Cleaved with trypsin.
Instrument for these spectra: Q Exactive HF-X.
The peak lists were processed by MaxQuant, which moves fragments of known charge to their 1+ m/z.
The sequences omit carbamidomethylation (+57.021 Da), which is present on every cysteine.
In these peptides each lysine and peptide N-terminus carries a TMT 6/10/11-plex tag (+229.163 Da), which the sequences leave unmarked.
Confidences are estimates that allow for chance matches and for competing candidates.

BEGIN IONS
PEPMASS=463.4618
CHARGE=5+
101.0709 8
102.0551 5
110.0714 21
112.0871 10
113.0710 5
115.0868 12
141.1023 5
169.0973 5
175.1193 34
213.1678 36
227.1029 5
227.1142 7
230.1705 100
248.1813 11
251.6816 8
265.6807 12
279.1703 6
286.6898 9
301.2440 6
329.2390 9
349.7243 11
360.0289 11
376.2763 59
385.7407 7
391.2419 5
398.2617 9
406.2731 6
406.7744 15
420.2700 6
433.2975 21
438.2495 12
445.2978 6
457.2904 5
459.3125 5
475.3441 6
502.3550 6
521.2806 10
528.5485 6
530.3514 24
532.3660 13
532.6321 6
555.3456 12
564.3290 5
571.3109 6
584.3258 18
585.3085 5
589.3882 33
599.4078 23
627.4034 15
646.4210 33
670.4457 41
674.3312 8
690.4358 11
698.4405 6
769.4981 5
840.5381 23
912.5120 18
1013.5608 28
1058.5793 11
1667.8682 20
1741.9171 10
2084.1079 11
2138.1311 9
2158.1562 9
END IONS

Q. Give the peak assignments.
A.
intact tag 230.17
y1+ 175.12
y3+ 646.42
b12+ 1667.87
b6+ 912.51
b3-NH3+ 555.35
y5++ 438.25
b7++ 521.28
y12+ 1741.92
imm R-NH3 112.09
b3++ 286.69
b1+ 329.24
b2-H2O+ 398.26
imm Q 101.07
a1+ 301.24
y7-NH3++ 564.33
b8++ 585.31
imm E 102.06

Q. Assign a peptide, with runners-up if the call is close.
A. VSRPENEQLRNDNKR
Posterior probability: 99%

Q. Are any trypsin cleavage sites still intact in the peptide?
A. 2, located after R10 and K14.

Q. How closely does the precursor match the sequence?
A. Referenced to the computed m/z of 463.4616, the error is +0.5 ppm.